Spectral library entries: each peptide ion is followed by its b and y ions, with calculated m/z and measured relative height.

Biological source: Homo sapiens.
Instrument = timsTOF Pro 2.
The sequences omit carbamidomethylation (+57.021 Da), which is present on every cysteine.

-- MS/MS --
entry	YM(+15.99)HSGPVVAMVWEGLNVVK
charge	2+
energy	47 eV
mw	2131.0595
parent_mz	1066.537
mass/charge	height	label
535.197	63.0	b4
592.218	34.8	b5
629.398	100.0	y6
944.520	85.5	y8
958.445	58.0	b9
1043.588	63.8	y9
1245.666	79.7	y11
1597.877	81.9	y15

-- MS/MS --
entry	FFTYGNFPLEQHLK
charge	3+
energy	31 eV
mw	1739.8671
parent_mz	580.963
mass/charge	height	label
295.144	34.3	b2
384.224	67.8	y6++
396.192	54.8	b3
397.256	36.4	y3
432.751	44.4	y7++
506.285	95.0	y8++
525.314	32.2	y4
591.817	69.0	y10++
616.277	51.5	b5
654.357	49.4	y5
673.349	100.0	y11++
723.872	49.8	y12++
730.320	34.3	b6
767.441	38.9	y6
797.407	50.6	y13++
797.888	56.1	b13++
864.494	66.1	y7
877.388	36.0	b7
1011.562	75.7	y8
1125.605	25.1	y9
1182.627	38.1	y10

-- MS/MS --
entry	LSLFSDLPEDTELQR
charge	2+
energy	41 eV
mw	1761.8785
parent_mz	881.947
mass/charge	height	label
314.207	53.7	b3
416.262	24.4	y3
461.276	46.3	b4
545.304	52.2	y4
548.308	31.2	b5
646.352	38.5	y5
663.335	77.1	b6
761.379	13.7	y6
776.419	87.3	b7
873.472	50.7	b8
890.421	26.8	y7
987.474	100.0	y8
1002.514	33.7	b9
1100.558	50.2	y9
1215.585	19.0	y10
1302.617	58.5	y11
1449.686	25.4	y12
1562.770	39.5	y13

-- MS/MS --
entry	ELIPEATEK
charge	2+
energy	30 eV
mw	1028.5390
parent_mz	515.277
mass/charge	height	label
243.134	18.0	b2
276.155	10.5	y2
377.203	9.5	y3
448.240	17.1	y4
453.271	5.4	b4
577.283	18.7	y5
674.336	100.0	y6
787.420	34.8	y7
900.504	13.0	y8